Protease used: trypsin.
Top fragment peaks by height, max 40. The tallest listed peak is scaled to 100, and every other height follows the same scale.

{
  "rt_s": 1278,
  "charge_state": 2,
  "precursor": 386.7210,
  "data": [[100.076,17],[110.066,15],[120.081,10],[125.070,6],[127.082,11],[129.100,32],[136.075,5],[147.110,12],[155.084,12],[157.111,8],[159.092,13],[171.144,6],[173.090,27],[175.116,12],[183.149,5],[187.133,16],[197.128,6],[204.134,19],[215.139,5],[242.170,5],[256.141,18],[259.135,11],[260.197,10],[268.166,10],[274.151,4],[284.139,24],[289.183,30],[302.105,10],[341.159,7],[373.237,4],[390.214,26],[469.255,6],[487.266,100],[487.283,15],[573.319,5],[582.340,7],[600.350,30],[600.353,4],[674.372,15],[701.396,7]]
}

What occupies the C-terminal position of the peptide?
It is lysine (K).

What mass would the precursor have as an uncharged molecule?
Neutral mass: 771.427 Da; formula: (m/z − 1.00728) × 2.

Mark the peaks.
y1-H2O = 129.100, y1 = 147.110, b2-H2O = 155.084, immonium W = 159.092, b2 = 173.090, int(TL-H2O) = 197.128, y2 = 204.134, int(TL) = 215.139, b3-H2O = 268.166, int(PW) = 284.139, int(PWG) = 341.159, y3 = 390.214, y4-H2O = 469.255, y4 = 487.266, y5 = 600.350, y6 = 701.396

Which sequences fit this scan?
ATLPWGK
Certainty: almost certain
Alternative assignments: nothing close

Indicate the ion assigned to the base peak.
The ion y4 accounts for m/z 487.266: the last 4 residues (PWGK), charge 1+.

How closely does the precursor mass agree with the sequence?
The m/z should be 386.7212 in theory, so the error is -0.6 ppm.

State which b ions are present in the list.
b2.

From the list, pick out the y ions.
y1, y2, y3, y4, y5 and y6.